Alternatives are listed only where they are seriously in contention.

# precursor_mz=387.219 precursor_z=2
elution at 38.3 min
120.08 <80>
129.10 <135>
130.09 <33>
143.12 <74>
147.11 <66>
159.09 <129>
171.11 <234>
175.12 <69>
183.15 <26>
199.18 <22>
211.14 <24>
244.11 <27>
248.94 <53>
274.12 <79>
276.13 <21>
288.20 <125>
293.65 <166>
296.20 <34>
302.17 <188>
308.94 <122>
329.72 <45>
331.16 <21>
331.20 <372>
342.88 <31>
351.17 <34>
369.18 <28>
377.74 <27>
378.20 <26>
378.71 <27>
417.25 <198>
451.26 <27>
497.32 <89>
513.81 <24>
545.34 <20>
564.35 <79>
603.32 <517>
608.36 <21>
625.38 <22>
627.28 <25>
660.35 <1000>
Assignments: y1 +R at 175.12, y2 +L at 288.20, y3 +E at 417.25, y4 +W at 603.32, y4++ at 302.17, y5 +G at 660.35, b2 +LG at 171.11, y4-NH3++ at 293.65, a2 at 143.12, internal GW at 244.11, immonium W at 159.09
Candidate peptides:
#1 LGWELR	98%
Chemical formula: C36H56N10O9
Monoisotopic mass: 772.4232 Da
Stretches of unproven order: none

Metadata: The sample: run type: standard. How were the ions fragmented? By HCD. Origin: chemical peptide synthesis.